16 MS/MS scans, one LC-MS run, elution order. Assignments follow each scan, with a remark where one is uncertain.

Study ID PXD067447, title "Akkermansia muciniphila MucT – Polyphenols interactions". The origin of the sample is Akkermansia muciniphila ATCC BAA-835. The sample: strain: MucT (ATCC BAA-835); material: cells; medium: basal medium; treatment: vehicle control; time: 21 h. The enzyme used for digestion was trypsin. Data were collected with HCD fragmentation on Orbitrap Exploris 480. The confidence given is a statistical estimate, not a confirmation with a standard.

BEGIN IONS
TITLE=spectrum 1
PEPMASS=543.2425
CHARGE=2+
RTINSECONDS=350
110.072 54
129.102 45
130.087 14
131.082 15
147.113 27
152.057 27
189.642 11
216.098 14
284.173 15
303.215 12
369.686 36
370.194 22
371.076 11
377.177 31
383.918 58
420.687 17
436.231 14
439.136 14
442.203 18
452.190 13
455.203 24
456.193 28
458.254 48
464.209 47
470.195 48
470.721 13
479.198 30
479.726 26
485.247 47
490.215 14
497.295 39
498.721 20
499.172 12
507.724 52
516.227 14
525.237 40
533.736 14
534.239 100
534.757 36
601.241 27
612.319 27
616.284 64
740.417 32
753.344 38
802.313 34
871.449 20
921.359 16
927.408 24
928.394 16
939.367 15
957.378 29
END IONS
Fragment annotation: y1 (147.11), y2 (284.17), y5 (485.25), y6 (616.28), y7 (753.34), y7++ (377.18), y8++ (420.69), y9 (927.41), y9++ (464.21), y10++ (507.72), b5 (470.20), b6 (601.24), b9 (802.31), b10 (939.37), y1-H2O (129.10), y1-NH3 (130.09), y9-H2O++ (455.20), y10-H2O++ (498.72), b5-H2O (452.19), b10-H2O (921.36), a2 (131.08), a5 (442.20), parent-H2O++ (534.24), imm H (110.07)
Likeliest peptide: ASSSHMGGSHK
Confidence: high
Mods: none | Chemical formula: C42H68N16O16S | Explained intensity: 55% | Protein match: Uncharacterized protein (CXT95_01455, A0A2N8IXS5)

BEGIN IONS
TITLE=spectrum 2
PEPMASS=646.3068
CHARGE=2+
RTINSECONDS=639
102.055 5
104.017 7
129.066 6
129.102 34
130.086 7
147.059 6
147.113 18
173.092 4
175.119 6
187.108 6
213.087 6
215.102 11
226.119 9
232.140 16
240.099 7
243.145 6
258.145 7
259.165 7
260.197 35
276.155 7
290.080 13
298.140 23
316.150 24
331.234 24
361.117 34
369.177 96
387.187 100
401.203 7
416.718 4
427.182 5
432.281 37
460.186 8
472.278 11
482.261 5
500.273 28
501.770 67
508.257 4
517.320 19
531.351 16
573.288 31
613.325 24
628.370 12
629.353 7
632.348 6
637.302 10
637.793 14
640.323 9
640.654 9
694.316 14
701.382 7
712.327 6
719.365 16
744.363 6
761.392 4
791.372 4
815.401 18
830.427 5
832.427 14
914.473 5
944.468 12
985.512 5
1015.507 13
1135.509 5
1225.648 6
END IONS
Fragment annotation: y1 (175.12), y4 (517.32), y5 (632.35), y6 (761.39), y7 (832.43), y7++ (416.72), y9++ (501.77), b2 (290.08), b3 (361.12), b4 (460.19), y6-NH3 (744.36), y7-NH3 (815.40), y8-NH3 (914.47), y9-NH3 (985.51), a1 (147.06), parent-H2O++ (637.30), parent-NH3++ (637.79), imm E (102.06)
Likeliest peptide: C[Propionamide]DAVAEDVRSR
Confidence: medium

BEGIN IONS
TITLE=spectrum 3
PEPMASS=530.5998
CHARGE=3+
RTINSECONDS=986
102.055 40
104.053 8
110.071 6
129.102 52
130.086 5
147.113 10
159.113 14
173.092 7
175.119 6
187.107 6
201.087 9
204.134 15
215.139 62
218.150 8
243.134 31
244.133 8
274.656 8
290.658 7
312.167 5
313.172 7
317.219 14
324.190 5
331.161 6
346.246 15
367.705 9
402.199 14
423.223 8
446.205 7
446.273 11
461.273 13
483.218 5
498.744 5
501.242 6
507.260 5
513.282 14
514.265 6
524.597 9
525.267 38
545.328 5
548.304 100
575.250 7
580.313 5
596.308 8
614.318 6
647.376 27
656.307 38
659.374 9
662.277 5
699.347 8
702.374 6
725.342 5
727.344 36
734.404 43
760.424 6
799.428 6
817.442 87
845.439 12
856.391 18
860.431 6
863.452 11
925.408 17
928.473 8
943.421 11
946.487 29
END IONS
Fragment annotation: y1 (147.11), y2 (218.15), y3 (346.25), y4 (461.27), y5 (548.30), y5++ (274.66), y6 (647.38), y6++ (324.19), y7 (734.40), y7++ (367.71), y8 (845.44), y8++ (423.22), b2 (201.09), b8 (856.39), b9 (943.42), y1-H2O (129.10), y1-NH3 (130.09), b5-H2O (525.27), b6-H2O (656.31), b7-H2O (727.34), b9-H2O (925.41), a1 (102.06), a2 (173.09), parent-H2O+++ (524.60), int(SV-CO) (159.11), int(SV) (187.11), int(SDK) (331.16), int(SDKA) (402.20), int(KDMA) (446.21), imm M (104.05)
Likeliest peptide: EAVKDMAE[Dehydrated]SVSDKAK
Confidence: medium
Alternatives: EAVKD[Dehydrated]MAESVSDKAK - very low
Protein match: Uncharacterized protein (Amuc_0883, B2UQI1)

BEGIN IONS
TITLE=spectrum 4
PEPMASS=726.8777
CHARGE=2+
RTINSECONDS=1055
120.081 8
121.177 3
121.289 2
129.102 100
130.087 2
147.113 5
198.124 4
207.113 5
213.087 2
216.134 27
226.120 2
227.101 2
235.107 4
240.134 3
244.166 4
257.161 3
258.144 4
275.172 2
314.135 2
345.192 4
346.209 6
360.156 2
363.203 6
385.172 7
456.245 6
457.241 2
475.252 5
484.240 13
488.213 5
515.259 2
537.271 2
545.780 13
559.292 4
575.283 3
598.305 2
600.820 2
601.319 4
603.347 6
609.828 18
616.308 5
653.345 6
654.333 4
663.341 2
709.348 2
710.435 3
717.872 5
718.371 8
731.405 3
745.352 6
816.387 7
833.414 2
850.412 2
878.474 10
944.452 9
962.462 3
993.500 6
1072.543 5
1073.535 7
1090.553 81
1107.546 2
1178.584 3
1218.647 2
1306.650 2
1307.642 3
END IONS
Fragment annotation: y1 (147.11), y2 (275.17), y3 (346.21), y4 (475.25), y5 (603.35), y6 (731.41), y7 (878.47), y8 (993.50), y9 (1090.55), y9++ (545.78), y10 (1218.65), y10++ (609.83), y11++ (653.35), b2 (235.11), b3 (363.20), b5 (575.28), b7 (850.41), b9 (1107.55), b10 (1178.58), b11 (1306.65), y1-H2O (129.10), y1-NH3 (130.09), y2-H2O (257.16), y2-NH3 (258.14), y4-H2O (457.24), y9-H2O (1072.54), y9-NH3 (1073.54), y9-NH3++ (537.27), y10-H2O++ (600.82), y10-NH3++ (601.32), b3-H2O (345.19), a2 (207.11), parent-H2O++ (717.87), parent-NH3++ (718.37), int(SK-H2O) (198.12), int(PD) (213.09), int(SK) (216.13), int(PDF) (360.16), int(PDFQ) (488.21), int(PDFQK) (616.31), int(PDFQKE) (745.35), imm F (120.08), b11 isotope (1307.64)
Likeliest peptide: FSKPDFQKEAQK
Confidence: high
Mods: none | Chemical formula: C66H101N17O20 | Explained intensity: 84% | Protein match: Thioredoxin domain (Amuc_0147, B2ULU7)

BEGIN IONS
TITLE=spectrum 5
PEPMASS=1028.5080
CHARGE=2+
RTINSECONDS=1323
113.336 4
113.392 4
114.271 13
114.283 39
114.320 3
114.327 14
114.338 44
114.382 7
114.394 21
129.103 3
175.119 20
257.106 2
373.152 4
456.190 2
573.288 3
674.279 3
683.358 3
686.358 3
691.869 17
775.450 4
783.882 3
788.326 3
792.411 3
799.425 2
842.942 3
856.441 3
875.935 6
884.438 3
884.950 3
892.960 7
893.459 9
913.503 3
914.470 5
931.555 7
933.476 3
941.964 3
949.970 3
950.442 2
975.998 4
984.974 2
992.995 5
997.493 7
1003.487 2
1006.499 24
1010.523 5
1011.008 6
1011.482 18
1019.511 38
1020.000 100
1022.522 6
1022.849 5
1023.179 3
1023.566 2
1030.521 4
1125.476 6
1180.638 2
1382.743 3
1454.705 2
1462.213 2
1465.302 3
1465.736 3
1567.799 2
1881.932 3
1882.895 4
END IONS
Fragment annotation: y1 (175.12), y7 (775.45), y8 (931.56), y12 (1382.74), y12++ (691.87), y16++ (892.96), b3 (373.15), b6 (674.28), b7 (788.33), b10 (1125.48), b14++ (783.88), b16++ (875.94), b17 (1881.93), y10-NH3 (1180.64), y12-NH3++ (683.36), y16-NH3++ (884.44), b4-H2O (456.19), parent-H2O++ (1019.51), parent-NH3++ (1020.00), y16++ isotope (893.46)
Likeliest peptide: C[Propionamide]PTTAENAHERLATLAMR
Confidence: medium

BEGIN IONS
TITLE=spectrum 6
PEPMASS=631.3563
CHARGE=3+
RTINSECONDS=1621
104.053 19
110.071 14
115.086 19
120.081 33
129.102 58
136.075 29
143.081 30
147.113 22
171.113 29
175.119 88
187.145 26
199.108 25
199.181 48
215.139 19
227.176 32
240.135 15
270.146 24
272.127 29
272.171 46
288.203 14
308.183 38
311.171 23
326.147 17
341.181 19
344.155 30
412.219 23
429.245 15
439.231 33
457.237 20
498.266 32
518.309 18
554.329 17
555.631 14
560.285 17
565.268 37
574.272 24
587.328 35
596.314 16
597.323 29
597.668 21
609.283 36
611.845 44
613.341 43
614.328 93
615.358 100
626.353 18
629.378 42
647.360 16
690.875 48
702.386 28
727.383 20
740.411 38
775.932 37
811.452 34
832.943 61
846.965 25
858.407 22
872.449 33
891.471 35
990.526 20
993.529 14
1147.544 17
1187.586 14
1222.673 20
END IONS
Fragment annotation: y1 (175.12), y5 (518.31), y6 (615.36), y6++ (308.18), y7 (702.39), y15++ (832.94), y15+++ (555.63), b2 (227.18), a2 (199.18), int(NLSP) (412.22), imm M (104.05), imm Y (136.08)
Likeliest peptide: ILYAMKELNLSPGGKTR with an M+1 precursor
Confidence: fairly high
Mods: none | Chemical formula: C84H143N23O24S | Explained intensity: 26% | Protein match: DNA topoisomerase (ATP-hydrolyzing) (Amuc_1286, B2URM6)

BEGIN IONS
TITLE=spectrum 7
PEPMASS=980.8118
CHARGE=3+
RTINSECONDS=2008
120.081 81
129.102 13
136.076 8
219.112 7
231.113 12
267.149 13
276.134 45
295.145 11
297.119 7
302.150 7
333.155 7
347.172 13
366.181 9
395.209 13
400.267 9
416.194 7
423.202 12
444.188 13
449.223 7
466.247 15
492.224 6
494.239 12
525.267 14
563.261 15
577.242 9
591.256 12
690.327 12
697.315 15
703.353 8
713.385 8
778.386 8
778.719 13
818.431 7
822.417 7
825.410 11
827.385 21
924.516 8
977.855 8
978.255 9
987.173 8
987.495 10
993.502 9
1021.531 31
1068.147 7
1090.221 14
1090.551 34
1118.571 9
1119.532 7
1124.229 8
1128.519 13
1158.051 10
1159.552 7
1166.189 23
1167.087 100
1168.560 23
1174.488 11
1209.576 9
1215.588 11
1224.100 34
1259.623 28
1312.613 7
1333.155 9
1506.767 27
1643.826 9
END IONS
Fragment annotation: y4 (525.27), y6 (697.32), y7 (825.41), y9 (1021.53), y13 (1506.77), y14 (1643.83), y14++ (822.42), y17++ (993.50), y20++ (1167.09), y21++ (1224.10), y22++ (1259.62), y23++ (1333.16), b3 (276.13), b4 (423.20), b5 (494.24), y1-H2O (129.10), y20-H2O++ (1158.05), y21-NH3++ (1215.59), b6-NH3 (591.26), a4 (395.21), a5 (466.25), int(AF) (219.11), int(FF-CO) (267.15), int(FF) (295.15), int(FAN) (333.16), int(AFF) (366.18), int(PCFTQ) (577.24), int(PCFTQI) (690.33), imm F (120.08), imm Y (136.08)
Likeliest peptide: GAFFANPCFTQIHPTC[Propionamide]IPVKGDYQSK
Confidence: very low

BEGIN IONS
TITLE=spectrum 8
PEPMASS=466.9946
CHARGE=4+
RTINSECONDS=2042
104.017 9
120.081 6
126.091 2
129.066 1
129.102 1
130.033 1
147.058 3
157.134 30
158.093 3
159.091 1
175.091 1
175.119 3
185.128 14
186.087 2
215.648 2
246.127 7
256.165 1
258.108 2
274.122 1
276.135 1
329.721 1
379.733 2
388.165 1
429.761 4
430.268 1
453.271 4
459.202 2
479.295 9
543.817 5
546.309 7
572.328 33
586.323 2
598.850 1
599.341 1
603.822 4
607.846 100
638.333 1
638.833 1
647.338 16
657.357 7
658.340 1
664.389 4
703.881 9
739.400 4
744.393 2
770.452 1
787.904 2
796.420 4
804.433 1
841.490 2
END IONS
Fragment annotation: y1 (175.12), y3++ (215.65), y6++ (379.73), y7++ (453.27), y8++ (546.31), y9++ (603.82), y10++ (647.34), y11++ (703.88), y12++ (739.40), y13++ (796.42), b2 (274.12), b3 (388.17), b4 (459.20), y1-NH3 (158.09), y10-H2O++ (638.33), y13-NH3++ (787.90), a1 (147.06), a2 (246.13), imm F (120.08), imm W (159.09), y10-H2O++ isotope (638.83)
Likeliest peptide: C[Propionamide]VNALSDWFKAEVRR
Confidence: medium

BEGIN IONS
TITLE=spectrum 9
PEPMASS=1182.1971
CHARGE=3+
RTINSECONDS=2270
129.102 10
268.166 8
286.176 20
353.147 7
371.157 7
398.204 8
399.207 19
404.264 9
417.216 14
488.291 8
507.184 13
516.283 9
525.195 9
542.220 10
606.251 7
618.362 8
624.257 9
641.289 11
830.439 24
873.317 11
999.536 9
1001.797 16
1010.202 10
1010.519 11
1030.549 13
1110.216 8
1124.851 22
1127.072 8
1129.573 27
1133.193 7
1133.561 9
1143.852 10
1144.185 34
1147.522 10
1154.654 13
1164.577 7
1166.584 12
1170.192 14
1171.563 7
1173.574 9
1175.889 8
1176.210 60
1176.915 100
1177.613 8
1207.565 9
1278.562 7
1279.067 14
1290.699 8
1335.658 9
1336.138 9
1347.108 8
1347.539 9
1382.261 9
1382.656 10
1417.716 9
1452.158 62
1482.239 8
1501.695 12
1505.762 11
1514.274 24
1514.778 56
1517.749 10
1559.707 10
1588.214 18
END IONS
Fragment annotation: y7 (873.32), y21++ (1278.56), y22++ (1347.11), y24++ (1452.16), y25++ (1501.70), y29+++ (1124.85), y30+++ (1143.85), b6 (542.22), b7 (641.29), b13 (1335.66), b24++ (1336.14), b4-NH3 (353.15), b6-NH3 (525.20), b7-NH3 (624.26), parent-NH3+++ (1176.21), int(PTGD) (371.16), y30+++ isotope (1144.19), y21++ isotope (1279.07)
Likeliest peptide: NGPTGDVPLHFEAELMRFSTREADEHDQESE with an M+1 precursor
Confidence: low

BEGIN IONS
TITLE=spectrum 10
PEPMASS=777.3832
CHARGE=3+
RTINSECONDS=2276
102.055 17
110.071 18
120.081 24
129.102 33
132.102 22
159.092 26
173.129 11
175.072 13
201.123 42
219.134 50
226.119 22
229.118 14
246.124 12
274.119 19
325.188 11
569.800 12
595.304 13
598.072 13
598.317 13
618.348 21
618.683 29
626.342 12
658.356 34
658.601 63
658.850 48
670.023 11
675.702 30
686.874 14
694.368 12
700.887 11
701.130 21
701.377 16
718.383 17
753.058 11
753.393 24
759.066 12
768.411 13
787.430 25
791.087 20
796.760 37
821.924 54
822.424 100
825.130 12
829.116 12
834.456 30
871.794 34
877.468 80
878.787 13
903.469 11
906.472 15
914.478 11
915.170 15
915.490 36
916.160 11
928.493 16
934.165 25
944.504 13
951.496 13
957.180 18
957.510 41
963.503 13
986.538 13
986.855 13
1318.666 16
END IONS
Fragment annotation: y5 (595.30), y6 (694.37), y8 (944.50), y12 (1318.67), y15++ (821.92), y17++ (914.48), b2 (229.12), a1 (102.06), a2 (201.12), imm H (110.07), imm F (120.08), imm W (159.09), y15++ isotope (822.42)
Likeliest peptide: EVSWGQPQVTDASHLVVFCAR with an M+1 precursor
Confidence: low

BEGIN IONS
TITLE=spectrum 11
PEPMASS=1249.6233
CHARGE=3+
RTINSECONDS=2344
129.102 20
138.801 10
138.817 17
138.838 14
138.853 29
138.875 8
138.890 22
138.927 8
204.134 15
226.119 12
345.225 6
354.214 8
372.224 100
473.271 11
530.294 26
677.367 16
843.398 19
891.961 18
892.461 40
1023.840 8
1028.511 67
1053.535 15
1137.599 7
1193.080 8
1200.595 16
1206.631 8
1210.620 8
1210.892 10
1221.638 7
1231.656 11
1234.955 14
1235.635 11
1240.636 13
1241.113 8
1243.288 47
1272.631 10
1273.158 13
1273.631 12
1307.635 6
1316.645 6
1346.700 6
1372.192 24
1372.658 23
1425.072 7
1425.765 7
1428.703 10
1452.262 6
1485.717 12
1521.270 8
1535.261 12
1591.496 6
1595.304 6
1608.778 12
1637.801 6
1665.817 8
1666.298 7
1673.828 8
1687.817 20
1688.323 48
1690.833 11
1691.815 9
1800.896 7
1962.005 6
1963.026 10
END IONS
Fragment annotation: y2 (204.13), y4 (372.22), y5 (473.27), y6 (530.29), y7 (677.37), y18 (1690.83), b10 (1235.64), b18++ (1028.51), b22++ (1193.08), b25++ (1307.64), b27++ (1428.70), b28++ (1485.72), b29++ (1535.26), b30++ (1608.78), b32++ (1687.82), y1-H2O (129.10), y4-H2O (354.21), y18-NH3 (1673.83), parent-H2O+++ (1243.29), int(PAG) (226.12), b32++ isotope (1688.32)
Likeliest peptide: NMNGPVRYFRFIGTSSLDGNSASAAEINVFGTPAGK with an M+1 precursor
Confidence: fairly high
Mods: none | Chemical formula: C164H253N47O52S | Explained intensity: 49% | Protein match: alpha-L-fucosidase (Amuc_0392, B2UNB9)

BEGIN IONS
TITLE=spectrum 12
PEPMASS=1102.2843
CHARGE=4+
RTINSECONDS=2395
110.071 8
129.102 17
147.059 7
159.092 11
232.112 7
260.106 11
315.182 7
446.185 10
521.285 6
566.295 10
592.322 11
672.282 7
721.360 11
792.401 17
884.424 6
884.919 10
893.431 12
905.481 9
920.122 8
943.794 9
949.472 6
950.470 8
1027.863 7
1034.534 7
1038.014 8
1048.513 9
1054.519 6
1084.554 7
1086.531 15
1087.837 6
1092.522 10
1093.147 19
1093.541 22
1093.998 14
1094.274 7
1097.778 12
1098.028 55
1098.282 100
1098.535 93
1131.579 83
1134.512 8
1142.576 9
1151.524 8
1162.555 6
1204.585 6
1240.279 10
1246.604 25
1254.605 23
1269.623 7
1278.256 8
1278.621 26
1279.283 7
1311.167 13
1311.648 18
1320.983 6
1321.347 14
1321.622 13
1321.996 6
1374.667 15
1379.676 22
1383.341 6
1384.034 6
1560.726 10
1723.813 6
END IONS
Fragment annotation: y4 (521.29), y5 (592.32), y6 (721.36), y7 (792.40), y8 (905.48), y9 (1034.53), y10 (1131.58), y10++ (566.30), y11 (1246.60), y12 (1374.67), y13 (1560.73), y14 (1723.81), y21++ (1254.61), y23++ (1379.68), y23+++ (920.12), y26+++ (1027.86), y29+++ (1142.58), y33+++ (1320.98), b2 (260.11), b3 (446.19), b9 (1151.52), b14++ (893.43), b23+++ (949.47), b26+++ (1092.52), b5-NH3 (672.28), b9-NH3 (1134.51), b14-H2O++ (884.42), b14-NH3++ (884.92), b17-H2O++ (1048.51), a2 (232.11), parent-H2O++++ (1097.78), parent-NH3++++ (1098.03), int(WK) (315.18), imm H (110.07), imm W (159.09), parent-NH3++++ isotope (1098.28), parent-NH3++++ 2nd isotope (1098.54)
Likeliest peptide: QMWKDYEGIC[Propionamide]PIIHITNAQNQKYWQDPELAEAFQAR
Confidence: fairly high
Mods: propionamide on C10 | Chemical formula: C198H293N53O58S2 | Explained intensity: 70% | Protein match: Alpha-glucan phosphorylase (Amuc_0235, B2UMC9)

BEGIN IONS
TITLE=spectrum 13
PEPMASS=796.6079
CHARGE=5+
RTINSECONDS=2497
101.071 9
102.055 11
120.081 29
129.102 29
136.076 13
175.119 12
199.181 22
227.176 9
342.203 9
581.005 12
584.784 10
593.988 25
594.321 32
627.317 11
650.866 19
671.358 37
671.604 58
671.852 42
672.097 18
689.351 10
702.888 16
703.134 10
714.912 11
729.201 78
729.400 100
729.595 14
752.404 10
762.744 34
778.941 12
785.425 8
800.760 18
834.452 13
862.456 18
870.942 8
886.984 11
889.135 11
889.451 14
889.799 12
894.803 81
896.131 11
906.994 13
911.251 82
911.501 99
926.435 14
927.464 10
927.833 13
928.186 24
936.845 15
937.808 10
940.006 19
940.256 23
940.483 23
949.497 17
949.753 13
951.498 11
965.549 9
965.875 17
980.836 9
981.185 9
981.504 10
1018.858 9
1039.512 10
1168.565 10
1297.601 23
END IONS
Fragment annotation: y1 (175.12), y20+++ (762.74), y21+++ (800.76), y23+++ (862.46), y24+++ (894.80), y25+++ (937.81), y26+++ (980.84), b10 (926.44), b11 (1039.51), b12 (1168.57), b12++ (584.78), b13 (1297.60), imm Q (101.07), imm E (102.06), imm F (120.08)
Likeliest peptide: SGGDEGRPVALEEPGQNPVSAAFRQVAEQC[Propionamide]ARVVLDR
Confidence: very low

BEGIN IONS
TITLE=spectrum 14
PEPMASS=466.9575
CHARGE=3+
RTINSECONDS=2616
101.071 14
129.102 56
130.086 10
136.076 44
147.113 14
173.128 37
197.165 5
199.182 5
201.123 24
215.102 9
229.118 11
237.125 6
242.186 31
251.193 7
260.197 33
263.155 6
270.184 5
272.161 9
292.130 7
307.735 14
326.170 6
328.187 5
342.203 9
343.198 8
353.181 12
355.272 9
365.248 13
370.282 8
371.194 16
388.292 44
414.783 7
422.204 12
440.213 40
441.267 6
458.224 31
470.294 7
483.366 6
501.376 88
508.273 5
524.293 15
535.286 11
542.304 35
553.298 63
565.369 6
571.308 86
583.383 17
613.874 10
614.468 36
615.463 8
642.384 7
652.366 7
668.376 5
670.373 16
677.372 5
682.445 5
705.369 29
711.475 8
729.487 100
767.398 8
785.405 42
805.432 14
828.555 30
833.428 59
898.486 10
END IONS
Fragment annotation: y1 (147.11), y2 (260.20), y3 (388.29), y4 (501.38), y4++ (251.19), y5 (614.47), y5++ (307.74), y6 (729.49), y6++ (365.25), y7 (828.56), y7++ (414.78), b2 (201.12), b4 (371.19), b5 (458.22), b6 (571.31), b7 (670.37), b8 (785.41), b9 (898.49), y1-H2O (129.10), y1-NH3 (130.09), y2-H2O (242.19), y3-H2O (370.28), y4-H2O (483.37), y6-H2O (711.48), b4-H2O (353.18), b5-H2O (440.21), b6-H2O (553.30), b7-H2O (652.37), b8-H2O (767.40), a2 (173.13), a4 (343.20), a7 (642.38), int(VD) (215.10), int(DI) (229.12), int(IVD) (328.19), int(DIL) (342.20), int(ILK) (355.27), int(DILK) (470.29)
Likeliest peptide: SIT[Dehydrated]SSIVDILKLK
Confidence: low
Alternatives: SITS[Dehydrated]SIVDILKLK - very low; SITSS[Dehydrated]IVDILKLK - very low
Protein match: Alanine--glyoxylate transaminase (Amuc_0703, B2UQ05)

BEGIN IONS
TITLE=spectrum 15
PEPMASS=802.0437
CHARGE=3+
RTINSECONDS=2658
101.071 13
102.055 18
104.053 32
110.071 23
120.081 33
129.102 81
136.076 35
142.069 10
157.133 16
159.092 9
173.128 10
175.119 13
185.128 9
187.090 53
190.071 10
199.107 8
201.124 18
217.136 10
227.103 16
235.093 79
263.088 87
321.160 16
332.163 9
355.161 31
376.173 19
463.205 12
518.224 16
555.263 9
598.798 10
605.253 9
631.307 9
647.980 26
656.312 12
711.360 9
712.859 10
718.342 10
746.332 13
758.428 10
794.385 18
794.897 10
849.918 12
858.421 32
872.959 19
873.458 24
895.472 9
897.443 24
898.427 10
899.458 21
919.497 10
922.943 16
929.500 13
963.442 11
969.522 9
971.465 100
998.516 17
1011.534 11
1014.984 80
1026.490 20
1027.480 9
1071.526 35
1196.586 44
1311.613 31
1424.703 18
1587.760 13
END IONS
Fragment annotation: y2 (321.16), y4 (555.26), y5 (711.36), y6 (897.44), y7 (1026.49), y9 (1196.59), y9++ (598.80), y10 (1311.61), y10++ (656.31), y11 (1424.70), y11++ (712.86), y12 (1587.76), y12++ (794.39), y13++ (858.42), y14++ (922.94), y15++ (971.47), y16++ (1014.98), y17++ (1071.53), b2 (263.09), b3 (376.17), b4 (463.21), y1-H2O (129.10), a2 (235.09), int(IS-CO) (173.13), int(PE-CO) (199.11), int(IS) (201.12), int(PE) (227.10), int(MIS) (332.16), int(PEQ) (355.16), int(PEQY) (518.22), int(PEQYI) (631.31), int(PEQYID) (746.33), imm Q (101.07), imm E (102.06), imm M (104.05), imm Y (136.08), imm W (159.09)
Likeliest peptide: MMISPEQYIDGLEWRYAC[Propionamide]K
Confidence: medium

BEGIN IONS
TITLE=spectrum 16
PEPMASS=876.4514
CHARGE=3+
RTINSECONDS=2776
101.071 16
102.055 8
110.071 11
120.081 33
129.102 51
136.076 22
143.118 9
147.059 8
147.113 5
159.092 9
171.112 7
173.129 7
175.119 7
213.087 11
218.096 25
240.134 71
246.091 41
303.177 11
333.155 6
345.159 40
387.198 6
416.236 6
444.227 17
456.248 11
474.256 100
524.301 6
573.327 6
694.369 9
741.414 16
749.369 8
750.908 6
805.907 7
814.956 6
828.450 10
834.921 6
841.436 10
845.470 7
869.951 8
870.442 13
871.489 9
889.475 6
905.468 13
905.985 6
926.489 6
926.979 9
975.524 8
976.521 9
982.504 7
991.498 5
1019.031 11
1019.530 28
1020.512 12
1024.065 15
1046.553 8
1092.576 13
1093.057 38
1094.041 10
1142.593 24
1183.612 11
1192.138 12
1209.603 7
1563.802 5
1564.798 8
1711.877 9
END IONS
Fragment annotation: y1 (147.11), y4 (474.26), y5 (573.33), y7 (741.41), y8 (828.45), y9 (975.52), y10 (1046.55), y11 (1183.61), y16++ (869.95), y17++ (926.49), y19++ (1019.03), y20++ (1092.58), b2 (246.09), b3 (345.16), b4 (444.23), b8 (889.48), y1-H2O (129.10), y4-H2O (456.25), b14-H2O (1563.80), a2 (218.10), a4 (416.24), parent-H2O+++ (870.44), int(AV-CO) (143.12), int(AV) (171.11), int(FGQ) (333.16), imm Q (101.07), imm E (102.06), imm H (110.07), imm F (120.08), y9 isotope (976.52), b14-H2O isotope (1564.80)
Likeliest peptide: AC[Propionamide]VVFGQIADQLQHAFSPAVPTEK
Confidence: medium